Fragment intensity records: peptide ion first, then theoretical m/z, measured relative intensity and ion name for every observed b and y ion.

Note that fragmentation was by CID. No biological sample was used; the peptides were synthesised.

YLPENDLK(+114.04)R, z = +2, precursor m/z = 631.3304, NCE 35
277.155 2 <b2>
493.257 100 <y7++>
530.341 1 <y3>
549.799 1 <y8++>
759.411 3 <y5>
985.506 12 <y7>

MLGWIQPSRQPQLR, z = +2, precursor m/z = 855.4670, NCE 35
245.132 6 <b2>
288.203 6 <y2>
302.153 16 <b3>
442.757 19 <y7++>
488.233 42 <b4>
491.283 23 <y8++>
513.314 77 <y4>
555.312 23 <y9++>
599.313 19 <b10++>
601.317 32 <b5>
611.854 19 <y10++>
641.373 48 <y5>
704.894 26 <y11++>
711.869 16 <b12++>
729.375 19 <b6>
733.405 52 <y12++>
768.411 13 <b13++>
789.947 16 <y13++>
797.474 13 <y6>
826.428 26 <b7>
913.460 3 <b8>
981.559 23 <y8>
1069.561 48 <b9>
1109.617 10 <y9>
1197.620 58 <b10>
1222.702 6 <y10>
1422.731 16 <b12>
1535.815 100 <b13>

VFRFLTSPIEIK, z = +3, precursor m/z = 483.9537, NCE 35
247.144 2 <b2>
260.197 26 <y2>
300.192 74 <y5++>
332.202 18 <b5++>
343.708 48 <y6++>
382.726 15 <b6++>
389.239 3 <y3>
394.232 26 <y7++>
403.245 13 <b3>
426.242 34 <b7++>
450.774 2 <y8++>
474.769 7 <b8++>
502.324 11 <y4>
531.311 3 <b9++>
550.314 3 <b4>
595.832 23 <b10++>
599.376 100 <y5>
602.358 33 <y10++>
652.374 7 <b11++>
663.398 18 <b5>
675.893 30 <y11++>
686.408 44 <y6>
764.445 20 <b6>
787.456 21 <y7>
851.477 23 <b7>

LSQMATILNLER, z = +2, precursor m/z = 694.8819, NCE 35
304.162 12 <y2>
329.182 10 <b3>
417.246 14 <y3>
460.222 9 <b4>
530.795 3 <y9++>
531.260 97 <b5>
594.824 25 <y10++>
632.307 12 <b6>
638.340 11 <y11++>
644.373 96 <y5>
745.391 22 <b7>
757.457 37 <y6>
858.504 100 <y7>
929.541 44 <y8>
972.518 7 <b9>
1060.582 23 <y9>
1085.602 11 <b10>
1188.641 2 <y10>
1214.645 15 <b11>

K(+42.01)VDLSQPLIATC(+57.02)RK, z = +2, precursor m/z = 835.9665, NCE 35
270.181 5 <b2>
385.208 25 <b3>
463.245 5 <y3>
479.779 3 <y8++>
498.292 8 <b4>
543.808 2 <y9++>
564.292 17 <y4>
585.324 5 <b5>
587.324 3 <y10++>
635.329 53 <y5>
643.866 18 <y11++>
701.380 18 <y12++>
713.383 10 <b6>
748.413 15 <y6>
750.914 3 <y13++>
762.914 2 <b13++>
810.436 2 <b7>
861.497 4 <y7>
923.520 5 <b8>
958.550 100 <y8>
1036.604 8 <b9>
1086.609 22 <y9>
1107.641 3 <b10>
1173.641 28 <y10>
1286.725 15 <y11>
1401.752 13 <y12>

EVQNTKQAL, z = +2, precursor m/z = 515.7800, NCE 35
203.139 24 <y2>
229.118 9 <b2>
230.150 1 <y4++>
331.198 13 <y3>
350.685 1 <b6++>
357.177 10 <b3>
401.725 41 <y7++>
414.714 7 <b7++>
450.233 100 <b8++>
451.259 11 <y8++>
459.293 61 <y4>
471.220 7 <b4>
560.340 23 <y5>
572.267 21 <b5>
674.383 47 <y6>
700.362 11 <b6>
802.442 24 <y7>
828.421 24 <b7>
899.458 23 <b8>
901.510 6 <y8>

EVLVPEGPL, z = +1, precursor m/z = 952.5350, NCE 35
286.176 3 <y3>
441.271 2 <b4>
512.271 100 <y5>
611.340 7 <y6>
667.366 1 <b6>
724.424 11 <y7>

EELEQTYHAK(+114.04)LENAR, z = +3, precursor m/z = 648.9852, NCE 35
246.156 1 <y2>
259.092 8 <b2>
301.666 2 <y5++>
360.199 7 <y3>
372.177 4 <b3>
422.735 12 <y6++>
458.254 19 <y7++>
489.242 20 <y4>
501.219 3 <b4>
526.783 60 <y8++>
551.246 9 <b9++>
602.326 40 <y5>
608.315 99 <y9++>
629.278 4 <b5>
658.839 90 <y10++>
672.315 4 <b10++>
722.868 100 <y11++>
728.857 2 <b11++>
730.325 3 <b6>
787.390 56 <y12++>
793.378 2 <b12++>
843.932 47 <y13++>
844.464 66 <y6>
850.400 1 <b13++>
885.918 1 <b14++>
908.453 2 <y14++>
915.501 7 <y7>
1030.448 1 <b8>
1052.560 2 <y8>
1101.485 1 <b9>

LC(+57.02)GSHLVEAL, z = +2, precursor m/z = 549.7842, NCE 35
203.139 7 <y2>
274.122 8 <b2>
332.182 5 <y3>
341.200 47 <y6++>
384.197 7 <b7++>
413.227 3 <y8++>
418.175 12 <b4>
431.250 2 <y4>
448.718 9 <b8++>
484.237 100 <b9++>
493.242 89 <y9++>
555.234 1 <b5>
668.318 6 <b6>
681.393 1 <y6>
767.387 23 <b7>
768.425 8 <y7>
825.446 15 <y8>
896.429 17 <b8>
967.467 15 <b9>
985.477 4 <y9>